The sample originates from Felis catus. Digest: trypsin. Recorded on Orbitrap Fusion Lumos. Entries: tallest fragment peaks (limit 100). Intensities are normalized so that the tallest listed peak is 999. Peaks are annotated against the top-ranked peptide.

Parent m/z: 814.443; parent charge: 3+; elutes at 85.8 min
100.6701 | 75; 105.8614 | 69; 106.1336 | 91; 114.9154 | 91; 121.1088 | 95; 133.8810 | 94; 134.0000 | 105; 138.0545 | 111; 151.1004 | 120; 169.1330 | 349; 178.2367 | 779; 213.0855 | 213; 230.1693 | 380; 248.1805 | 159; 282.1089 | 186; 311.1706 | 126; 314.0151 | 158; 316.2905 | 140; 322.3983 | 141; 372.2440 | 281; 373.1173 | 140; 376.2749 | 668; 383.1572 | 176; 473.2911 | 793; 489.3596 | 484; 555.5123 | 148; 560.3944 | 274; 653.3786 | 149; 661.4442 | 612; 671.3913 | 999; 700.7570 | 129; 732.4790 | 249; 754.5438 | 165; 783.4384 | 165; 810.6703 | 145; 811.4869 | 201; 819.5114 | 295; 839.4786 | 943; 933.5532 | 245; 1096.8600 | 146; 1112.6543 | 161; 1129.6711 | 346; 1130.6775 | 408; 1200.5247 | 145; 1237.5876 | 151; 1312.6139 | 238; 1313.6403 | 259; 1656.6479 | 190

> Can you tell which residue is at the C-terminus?
K = lysine.

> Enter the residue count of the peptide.
It contains 20 residues.

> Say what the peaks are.
376.2749	y1 +K(tmt)
489.3596	y2 +L
560.3944	y3 +A
661.4442	y4 +T
732.4790	y5 +A
819.5114	y6 +S
933.5532	y7 +N
1129.6711	y9 +PV
372.2440	b2 +(tmt)-AA
473.2911	b3 +T
671.3913	b5 +PT
839.4786	b7 +PA
1112.6543	y9-NH3
653.3786	b5-H2O
811.4869	a7
213.0855	internal PD
311.1706	internal PVN
373.1173	internal PDC(cam)
230.1693	whole tag
1130.6775	y9 isotope

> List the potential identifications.
(tmt)-AATPTPAPDC(cam)TPVNSATALK(tmt)
ID confidence: very strong